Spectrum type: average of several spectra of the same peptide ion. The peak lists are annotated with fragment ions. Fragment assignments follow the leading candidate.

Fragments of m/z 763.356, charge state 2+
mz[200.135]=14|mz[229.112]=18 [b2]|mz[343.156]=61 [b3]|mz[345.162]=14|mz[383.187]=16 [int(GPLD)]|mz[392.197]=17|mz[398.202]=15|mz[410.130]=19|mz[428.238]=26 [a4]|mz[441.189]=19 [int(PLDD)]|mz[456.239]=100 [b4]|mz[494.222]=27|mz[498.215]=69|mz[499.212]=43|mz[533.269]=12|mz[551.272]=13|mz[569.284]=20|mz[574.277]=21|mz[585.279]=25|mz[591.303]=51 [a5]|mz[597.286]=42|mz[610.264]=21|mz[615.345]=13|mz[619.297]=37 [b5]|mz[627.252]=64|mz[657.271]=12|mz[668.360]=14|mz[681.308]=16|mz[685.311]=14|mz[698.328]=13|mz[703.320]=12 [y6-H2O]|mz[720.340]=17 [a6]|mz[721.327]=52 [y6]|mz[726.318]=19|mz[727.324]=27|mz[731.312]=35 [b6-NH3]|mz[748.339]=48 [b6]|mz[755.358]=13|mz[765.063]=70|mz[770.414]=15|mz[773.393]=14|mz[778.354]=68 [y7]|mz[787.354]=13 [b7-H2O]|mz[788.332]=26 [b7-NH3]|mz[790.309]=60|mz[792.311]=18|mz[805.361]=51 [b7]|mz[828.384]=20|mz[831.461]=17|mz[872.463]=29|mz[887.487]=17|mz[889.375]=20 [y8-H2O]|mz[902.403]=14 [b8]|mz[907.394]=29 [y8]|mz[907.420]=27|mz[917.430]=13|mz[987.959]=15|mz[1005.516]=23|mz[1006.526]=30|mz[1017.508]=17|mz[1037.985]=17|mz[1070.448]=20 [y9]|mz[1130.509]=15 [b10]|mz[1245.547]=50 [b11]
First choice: VENLYEGPLDDVY
Posterior probability: 99%
Runners-up: none close
Modifications: none | Formula: C69H100N14O25 | Explained intensity: 45% | Cleavages seen: 9 of 12

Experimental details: Biological source: Zea mays. Tandem mass spectra were obtained by CID.